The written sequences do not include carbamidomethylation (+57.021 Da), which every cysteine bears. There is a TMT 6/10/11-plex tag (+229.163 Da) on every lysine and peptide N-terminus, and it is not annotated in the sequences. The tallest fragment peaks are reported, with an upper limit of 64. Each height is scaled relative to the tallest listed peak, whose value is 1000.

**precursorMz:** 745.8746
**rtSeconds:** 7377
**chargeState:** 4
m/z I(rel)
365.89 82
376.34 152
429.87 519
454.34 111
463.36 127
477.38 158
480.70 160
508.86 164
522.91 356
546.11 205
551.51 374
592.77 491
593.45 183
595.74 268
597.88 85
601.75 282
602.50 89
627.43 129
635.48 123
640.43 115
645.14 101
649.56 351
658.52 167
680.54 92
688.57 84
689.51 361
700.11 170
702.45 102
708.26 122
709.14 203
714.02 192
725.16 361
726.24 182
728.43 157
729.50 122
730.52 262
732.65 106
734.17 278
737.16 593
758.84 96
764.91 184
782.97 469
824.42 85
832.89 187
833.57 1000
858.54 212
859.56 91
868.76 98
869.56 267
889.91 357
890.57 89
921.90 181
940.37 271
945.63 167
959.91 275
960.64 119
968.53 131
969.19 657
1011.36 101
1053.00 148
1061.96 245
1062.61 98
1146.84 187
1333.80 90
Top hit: SHFEQWGTLTDCVVMRDPN(+0.98)TK
P(correct): 0.95
Chemical formula: C124[13C]8H204N32[15N]2O40S2
Error: +2.3 ppm
Intensity explained: 45%
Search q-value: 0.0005
What each peak is:
y12(2+): 833.57
y15(2+): 969.19
b5(2+): 429.87
y11(2+): 782.97
b7(2+): 551.51
y4: 689.51
y13(2+): 889.91
b6(2+): 522.91
b4: 730.52
b5: 858.54
b10(2+): 709.14
b17(2+): 1146.84
b10-H2O(2+): 700.11
b14(2+): 945.63
b9(2+): 658.52
y2: 477.38
y1: 376.34
y6: 960.64
b2: 454.34
b15(2+): 1011.36
b5+i: 859.56
b4(2+): 365.89

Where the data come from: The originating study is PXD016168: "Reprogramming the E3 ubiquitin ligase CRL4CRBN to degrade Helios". Organism(s): Homo sapiens. Experimental condition: run type: fraction series; strain: Jurkat; material: cells; health: T-cell acute lymphoblastic leukemia cell line; time: 4 hours; tmt channels: vehicle (DMSO) x3, ALV1 1 µM, ALV2 1 µM; fraction: 17. The proteins had been digested by trypsin. How were the spectra acquired? On Orbitrap Fusion Lumos, using CID. The fragment scans are low resolution (about ±0.5 m/z).